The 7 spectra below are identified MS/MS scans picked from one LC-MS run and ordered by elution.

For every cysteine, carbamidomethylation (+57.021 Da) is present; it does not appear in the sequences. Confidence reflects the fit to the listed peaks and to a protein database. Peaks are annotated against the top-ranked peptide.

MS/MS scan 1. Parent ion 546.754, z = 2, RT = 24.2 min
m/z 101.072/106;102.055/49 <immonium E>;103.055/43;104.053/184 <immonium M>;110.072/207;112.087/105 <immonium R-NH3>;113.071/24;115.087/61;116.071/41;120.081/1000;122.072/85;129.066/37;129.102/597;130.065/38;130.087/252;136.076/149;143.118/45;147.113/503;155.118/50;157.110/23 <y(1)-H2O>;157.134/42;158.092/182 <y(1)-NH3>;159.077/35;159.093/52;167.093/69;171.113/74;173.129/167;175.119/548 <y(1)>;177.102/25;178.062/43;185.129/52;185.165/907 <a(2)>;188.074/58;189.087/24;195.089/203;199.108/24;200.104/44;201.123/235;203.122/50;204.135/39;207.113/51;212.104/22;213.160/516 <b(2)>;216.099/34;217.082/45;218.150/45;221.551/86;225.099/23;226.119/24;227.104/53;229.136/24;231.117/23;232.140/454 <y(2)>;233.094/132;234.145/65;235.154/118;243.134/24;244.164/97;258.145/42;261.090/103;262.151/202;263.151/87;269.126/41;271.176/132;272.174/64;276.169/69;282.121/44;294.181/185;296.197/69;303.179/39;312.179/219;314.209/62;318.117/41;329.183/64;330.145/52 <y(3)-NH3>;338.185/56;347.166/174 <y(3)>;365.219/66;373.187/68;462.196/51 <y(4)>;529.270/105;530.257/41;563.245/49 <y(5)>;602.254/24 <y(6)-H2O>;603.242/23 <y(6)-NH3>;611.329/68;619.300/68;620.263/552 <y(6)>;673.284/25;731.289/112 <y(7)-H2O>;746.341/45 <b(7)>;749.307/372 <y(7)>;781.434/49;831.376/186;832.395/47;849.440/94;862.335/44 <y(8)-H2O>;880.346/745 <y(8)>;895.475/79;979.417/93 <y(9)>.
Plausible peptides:
* LVMEGTDDGR - very high, 99%
Matched intensity: 41% | Protein's organism: Homo sapiens

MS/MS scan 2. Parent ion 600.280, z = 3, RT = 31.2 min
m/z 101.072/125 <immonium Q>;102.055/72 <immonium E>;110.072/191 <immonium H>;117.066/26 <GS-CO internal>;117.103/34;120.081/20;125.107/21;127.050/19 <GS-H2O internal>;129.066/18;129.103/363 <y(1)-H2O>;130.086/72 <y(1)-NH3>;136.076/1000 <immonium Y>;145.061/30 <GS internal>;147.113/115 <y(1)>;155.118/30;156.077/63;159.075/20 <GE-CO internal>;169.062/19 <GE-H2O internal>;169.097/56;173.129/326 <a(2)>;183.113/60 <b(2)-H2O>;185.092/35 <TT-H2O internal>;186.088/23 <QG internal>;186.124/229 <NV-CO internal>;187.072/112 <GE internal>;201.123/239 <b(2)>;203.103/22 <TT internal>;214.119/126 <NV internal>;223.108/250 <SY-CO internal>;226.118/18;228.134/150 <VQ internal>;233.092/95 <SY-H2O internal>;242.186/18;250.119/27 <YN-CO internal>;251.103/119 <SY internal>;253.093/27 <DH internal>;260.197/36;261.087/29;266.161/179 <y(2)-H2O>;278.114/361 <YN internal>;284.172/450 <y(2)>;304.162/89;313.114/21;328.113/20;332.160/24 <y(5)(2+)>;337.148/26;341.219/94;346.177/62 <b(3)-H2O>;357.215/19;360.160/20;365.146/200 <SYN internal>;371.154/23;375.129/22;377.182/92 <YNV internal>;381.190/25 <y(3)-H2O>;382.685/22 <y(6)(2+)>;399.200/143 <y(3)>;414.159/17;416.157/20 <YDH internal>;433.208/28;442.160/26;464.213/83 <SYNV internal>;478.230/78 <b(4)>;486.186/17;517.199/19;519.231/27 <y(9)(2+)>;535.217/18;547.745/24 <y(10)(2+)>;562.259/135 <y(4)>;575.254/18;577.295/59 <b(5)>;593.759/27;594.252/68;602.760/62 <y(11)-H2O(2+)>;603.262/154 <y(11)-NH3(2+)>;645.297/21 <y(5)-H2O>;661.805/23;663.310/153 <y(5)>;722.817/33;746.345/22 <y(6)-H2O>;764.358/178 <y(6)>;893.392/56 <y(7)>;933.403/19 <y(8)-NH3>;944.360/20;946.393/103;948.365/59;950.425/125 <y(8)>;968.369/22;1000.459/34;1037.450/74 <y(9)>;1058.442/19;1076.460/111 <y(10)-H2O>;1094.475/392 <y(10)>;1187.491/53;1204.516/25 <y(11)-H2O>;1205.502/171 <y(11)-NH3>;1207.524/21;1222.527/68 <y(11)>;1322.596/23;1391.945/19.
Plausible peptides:
* LSYNVQGSGETTYDHK - very high, 99%
Matched intensity: 85% | Protein's organism: Homo sapiens

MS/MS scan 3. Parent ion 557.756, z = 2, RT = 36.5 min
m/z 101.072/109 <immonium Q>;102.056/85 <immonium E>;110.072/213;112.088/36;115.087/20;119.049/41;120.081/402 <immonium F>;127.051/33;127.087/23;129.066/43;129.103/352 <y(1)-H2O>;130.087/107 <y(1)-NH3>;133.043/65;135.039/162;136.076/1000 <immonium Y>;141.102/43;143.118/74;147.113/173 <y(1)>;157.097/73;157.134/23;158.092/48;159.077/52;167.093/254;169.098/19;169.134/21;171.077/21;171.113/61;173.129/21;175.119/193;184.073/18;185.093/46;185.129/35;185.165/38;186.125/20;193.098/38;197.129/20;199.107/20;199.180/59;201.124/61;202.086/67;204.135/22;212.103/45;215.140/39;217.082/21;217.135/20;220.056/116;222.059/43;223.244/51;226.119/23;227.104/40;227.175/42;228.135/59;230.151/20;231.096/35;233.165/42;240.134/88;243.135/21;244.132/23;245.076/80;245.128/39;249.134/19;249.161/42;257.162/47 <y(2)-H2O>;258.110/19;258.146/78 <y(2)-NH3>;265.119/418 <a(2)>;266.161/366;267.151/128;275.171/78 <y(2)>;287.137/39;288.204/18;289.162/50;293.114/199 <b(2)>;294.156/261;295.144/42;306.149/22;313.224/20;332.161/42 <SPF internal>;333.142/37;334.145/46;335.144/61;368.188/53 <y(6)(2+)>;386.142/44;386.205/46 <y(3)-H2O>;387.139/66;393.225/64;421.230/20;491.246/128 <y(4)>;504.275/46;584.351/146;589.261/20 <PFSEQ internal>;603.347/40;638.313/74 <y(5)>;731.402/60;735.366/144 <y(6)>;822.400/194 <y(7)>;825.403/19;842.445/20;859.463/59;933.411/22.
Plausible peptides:
* YESPFSEQK - very high, 99%
Matched intensity: 45% | Protein's organism: Homo sapiens

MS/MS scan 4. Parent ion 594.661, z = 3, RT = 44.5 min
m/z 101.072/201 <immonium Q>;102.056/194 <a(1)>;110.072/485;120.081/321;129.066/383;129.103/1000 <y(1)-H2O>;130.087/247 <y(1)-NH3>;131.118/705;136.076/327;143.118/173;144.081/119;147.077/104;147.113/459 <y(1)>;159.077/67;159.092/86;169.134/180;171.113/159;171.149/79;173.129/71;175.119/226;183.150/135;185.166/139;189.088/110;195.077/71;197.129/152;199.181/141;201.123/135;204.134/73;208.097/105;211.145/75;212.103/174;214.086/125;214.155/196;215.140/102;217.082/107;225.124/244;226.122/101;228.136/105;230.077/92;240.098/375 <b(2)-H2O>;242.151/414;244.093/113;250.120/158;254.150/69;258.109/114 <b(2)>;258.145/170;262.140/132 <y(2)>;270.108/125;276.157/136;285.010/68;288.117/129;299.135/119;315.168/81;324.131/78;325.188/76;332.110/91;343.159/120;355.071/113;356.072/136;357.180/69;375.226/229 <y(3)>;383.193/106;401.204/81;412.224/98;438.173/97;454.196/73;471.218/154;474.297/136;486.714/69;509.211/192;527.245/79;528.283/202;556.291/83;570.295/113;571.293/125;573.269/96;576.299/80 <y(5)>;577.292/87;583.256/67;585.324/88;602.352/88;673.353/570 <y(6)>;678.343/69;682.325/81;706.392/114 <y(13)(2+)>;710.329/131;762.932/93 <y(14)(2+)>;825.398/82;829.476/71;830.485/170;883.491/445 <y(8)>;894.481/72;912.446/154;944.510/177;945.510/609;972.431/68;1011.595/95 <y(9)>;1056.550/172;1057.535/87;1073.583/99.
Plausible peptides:
* EQLGTEIKPIPSNIDK - very high, 99%
Matched intensity: 26% | Protein's organism: Homo sapiens

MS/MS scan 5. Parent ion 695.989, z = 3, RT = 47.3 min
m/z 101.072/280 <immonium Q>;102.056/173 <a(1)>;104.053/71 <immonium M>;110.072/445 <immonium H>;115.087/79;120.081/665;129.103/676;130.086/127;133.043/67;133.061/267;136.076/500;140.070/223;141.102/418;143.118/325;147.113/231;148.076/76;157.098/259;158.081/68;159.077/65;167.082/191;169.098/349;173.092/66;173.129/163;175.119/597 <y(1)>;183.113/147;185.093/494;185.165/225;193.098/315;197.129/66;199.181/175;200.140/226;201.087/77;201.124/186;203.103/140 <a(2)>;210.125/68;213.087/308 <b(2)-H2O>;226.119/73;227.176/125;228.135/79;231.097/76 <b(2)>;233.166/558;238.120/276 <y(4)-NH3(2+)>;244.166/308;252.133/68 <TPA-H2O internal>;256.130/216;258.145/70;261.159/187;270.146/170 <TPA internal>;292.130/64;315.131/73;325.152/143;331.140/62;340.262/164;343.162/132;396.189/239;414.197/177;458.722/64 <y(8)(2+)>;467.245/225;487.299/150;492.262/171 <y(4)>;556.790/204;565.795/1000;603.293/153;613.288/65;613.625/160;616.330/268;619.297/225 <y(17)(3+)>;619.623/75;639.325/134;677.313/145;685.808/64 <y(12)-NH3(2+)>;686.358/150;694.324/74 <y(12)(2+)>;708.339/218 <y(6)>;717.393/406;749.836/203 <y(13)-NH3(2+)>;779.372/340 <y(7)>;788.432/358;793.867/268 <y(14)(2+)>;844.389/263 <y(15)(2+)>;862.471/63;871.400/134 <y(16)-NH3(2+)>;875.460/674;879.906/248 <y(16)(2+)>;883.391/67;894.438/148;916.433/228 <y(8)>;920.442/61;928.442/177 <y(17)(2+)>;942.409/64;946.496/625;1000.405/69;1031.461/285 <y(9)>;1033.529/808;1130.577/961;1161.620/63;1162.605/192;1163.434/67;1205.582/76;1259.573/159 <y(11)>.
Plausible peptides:
* ETPATAQQEVDHATDMVSR - very high, 99%
Matched intensity: 25% | Protein's organism: Homo sapiens
Another precursor seems to contribute: LFPSASATEAIQR/2 at m/z 695.87, with b(2) 261.16, y(4) 487.30, y(6) 717.39, y(7) 788.43, y(8) 875.46, y(9) 946.50, y(10) 1033.53, y(11) 1130.58

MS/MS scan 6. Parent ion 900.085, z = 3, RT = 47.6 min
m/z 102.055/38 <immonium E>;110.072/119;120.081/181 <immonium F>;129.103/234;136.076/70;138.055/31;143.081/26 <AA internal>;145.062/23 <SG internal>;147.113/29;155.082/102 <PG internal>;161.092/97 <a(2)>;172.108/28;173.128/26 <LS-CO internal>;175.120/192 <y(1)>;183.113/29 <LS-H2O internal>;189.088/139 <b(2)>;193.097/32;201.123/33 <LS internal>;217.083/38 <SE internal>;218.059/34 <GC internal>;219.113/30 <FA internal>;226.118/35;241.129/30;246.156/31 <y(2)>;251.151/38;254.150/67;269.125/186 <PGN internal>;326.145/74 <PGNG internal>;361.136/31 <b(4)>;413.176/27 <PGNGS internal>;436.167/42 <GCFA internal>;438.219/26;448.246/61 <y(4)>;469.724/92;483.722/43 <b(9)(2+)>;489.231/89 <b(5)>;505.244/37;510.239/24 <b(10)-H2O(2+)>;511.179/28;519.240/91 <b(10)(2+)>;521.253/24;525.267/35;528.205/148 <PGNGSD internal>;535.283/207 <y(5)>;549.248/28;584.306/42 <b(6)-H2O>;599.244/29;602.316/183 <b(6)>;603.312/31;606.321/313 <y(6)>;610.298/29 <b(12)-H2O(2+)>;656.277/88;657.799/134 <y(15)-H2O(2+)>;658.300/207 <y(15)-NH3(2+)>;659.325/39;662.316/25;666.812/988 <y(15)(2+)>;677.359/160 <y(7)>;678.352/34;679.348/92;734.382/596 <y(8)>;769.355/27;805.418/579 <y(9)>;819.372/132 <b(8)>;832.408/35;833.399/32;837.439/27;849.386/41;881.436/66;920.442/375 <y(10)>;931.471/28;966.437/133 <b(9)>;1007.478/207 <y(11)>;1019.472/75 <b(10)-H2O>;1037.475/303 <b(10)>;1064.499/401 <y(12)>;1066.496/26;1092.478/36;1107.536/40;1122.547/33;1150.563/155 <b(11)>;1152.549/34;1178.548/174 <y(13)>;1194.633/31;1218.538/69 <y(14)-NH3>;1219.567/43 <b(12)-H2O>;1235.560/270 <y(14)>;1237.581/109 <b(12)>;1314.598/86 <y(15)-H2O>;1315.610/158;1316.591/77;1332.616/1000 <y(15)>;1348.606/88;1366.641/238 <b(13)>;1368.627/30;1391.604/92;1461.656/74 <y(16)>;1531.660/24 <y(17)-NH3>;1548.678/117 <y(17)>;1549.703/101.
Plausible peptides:
* TSGDKIGCFALSEPGNGSDAGAASTTAR - very high, 99%
Matched intensity: 80% | Protein's organism: Homo sapiens

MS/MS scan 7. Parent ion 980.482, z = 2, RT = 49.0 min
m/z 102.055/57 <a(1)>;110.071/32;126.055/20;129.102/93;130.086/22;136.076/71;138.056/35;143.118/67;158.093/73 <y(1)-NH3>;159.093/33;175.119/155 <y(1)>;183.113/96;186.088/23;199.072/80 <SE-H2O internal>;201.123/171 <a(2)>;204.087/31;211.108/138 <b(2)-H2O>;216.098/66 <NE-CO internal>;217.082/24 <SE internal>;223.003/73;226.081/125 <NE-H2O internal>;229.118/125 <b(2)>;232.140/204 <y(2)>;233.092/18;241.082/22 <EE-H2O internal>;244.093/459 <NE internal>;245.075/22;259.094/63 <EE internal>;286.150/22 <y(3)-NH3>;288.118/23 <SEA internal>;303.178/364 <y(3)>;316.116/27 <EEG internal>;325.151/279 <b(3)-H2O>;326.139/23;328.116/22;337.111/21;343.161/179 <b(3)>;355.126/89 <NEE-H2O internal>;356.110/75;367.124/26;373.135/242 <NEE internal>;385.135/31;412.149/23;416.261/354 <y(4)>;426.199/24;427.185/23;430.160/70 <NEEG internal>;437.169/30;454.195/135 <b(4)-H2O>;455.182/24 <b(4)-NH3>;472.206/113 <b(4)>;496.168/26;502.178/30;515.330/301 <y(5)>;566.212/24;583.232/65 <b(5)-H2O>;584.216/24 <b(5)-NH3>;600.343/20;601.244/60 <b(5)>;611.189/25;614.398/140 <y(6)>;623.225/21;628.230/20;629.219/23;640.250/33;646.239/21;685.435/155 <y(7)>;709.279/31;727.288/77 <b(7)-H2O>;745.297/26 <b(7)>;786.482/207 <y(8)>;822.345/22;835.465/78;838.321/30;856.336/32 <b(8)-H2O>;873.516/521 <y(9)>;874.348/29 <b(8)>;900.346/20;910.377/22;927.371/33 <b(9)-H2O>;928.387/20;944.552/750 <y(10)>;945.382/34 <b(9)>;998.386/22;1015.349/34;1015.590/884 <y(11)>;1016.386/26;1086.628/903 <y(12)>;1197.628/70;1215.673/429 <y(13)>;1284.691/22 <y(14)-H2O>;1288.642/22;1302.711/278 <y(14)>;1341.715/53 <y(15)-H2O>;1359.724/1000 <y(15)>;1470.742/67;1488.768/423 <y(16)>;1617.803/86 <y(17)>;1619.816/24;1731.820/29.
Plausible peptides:
* EVNEEGSEAAASTAVVIAGR - very high, 99%
Matched intensity: 86% | Protein's organism: Homo sapiens

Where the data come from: Origin (species): Homo sapiens. Experimental condition: material: liver tissue; method: LC-MS/MS, Q Exactive HF. Ions fragmented via HCD.